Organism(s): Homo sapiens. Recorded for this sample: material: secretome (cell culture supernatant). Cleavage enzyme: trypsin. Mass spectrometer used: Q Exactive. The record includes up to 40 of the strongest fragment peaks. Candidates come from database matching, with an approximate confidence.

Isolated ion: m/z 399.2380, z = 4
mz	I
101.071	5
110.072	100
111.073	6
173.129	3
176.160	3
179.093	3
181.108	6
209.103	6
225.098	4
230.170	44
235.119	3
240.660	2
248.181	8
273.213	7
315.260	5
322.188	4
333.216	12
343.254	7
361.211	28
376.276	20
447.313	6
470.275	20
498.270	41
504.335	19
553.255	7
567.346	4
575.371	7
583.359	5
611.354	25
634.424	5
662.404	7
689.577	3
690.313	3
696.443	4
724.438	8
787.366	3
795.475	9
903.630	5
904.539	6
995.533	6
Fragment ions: 376.276 y1 +K(tmt), 447.313 y2 +A, 504.335 y3 +G, 575.371 y4 +A, 662.404 y5 +S, 361.211 b1 +(tmt)-M, 498.270 b2 +H, 611.354 b3 +L, 724.438 b4 +L, 795.475 b5 +A, 333.216 a1, 470.275 a2, 583.359 a3, 696.443 a4, 181.108 internal-AH-CO, 209.103 internal-AH, 225.098 internal-HS, 322.188 internal-LAH, 110.072 imm(H), 230.170 cleaved tag, 111.073 imm(H) M+1
Proposed peptide: (tmt)-MHLLAHSAGAK(tmt)
Probability: 0.99
Mods: a TMT 6/10/11-plex tag on the N-terminus and a TMT 6/10/11-plex tag on K11 | Formula: C65[13C]8H122N18[15N]2O17S | Calculated monoisotopic mass: 1592.9227 Da | Precursor error: +0.1 ppm | Explained intensity: 81% | Protein match: Zinc finger and BTB domain-containing protein 16 (ZBTB16, Q05516) | Location: 449-459 | Order taken from the database: none